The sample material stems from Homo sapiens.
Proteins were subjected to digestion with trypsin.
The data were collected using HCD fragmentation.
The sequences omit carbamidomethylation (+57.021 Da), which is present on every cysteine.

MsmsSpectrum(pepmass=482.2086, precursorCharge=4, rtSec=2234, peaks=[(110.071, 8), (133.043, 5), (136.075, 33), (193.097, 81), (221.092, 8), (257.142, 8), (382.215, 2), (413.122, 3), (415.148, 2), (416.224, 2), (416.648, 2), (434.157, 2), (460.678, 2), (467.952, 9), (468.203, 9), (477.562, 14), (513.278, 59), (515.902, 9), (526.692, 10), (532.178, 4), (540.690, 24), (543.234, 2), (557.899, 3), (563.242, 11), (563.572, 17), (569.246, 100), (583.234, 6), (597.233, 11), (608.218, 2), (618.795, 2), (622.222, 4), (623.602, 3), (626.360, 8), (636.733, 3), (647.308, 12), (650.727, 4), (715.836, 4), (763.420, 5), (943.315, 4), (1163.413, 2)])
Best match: GYCDHGGQCQHLPSGPR - confident
Modified residues: only the fixed ones | Molecular formula: C78H116N28O26S2 | Precursor mass error: -0.2 ppm | Explained intensity: 78% | Organism: Homo sapiens
Matched peaks:
| m/z | ion |
|---|---|
| 110.071 | Imm-H |
| 133.043 | Imm-C(cam) |
| 136.075 | Imm-Y |
| 193.097 | a2 |
| 221.092 | b2 |
| 257.142 | y5²⁺ |
| 382.215 | y7²⁺ |
| 413.122 | internal CDH |
| 416.224 | y4 |
| 434.157 | b11³⁺ |
| 467.952 | y16⁴⁺ |
| 468.203 | y16⁴⁺+i |
| 477.562 | y13³⁺ |
| 513.278 | y5 |
| 515.902 | y14³⁺ |
| 569.246 | y15³⁺ |
| 618.795 | y11²⁺ |
| 623.602 | y16³⁺ |
| 626.360 | y6 |
| 647.308 | y12²⁺ |
| 650.727 | b11²⁺ |
| 715.836 | y13²⁺ |
| 763.420 | y7 |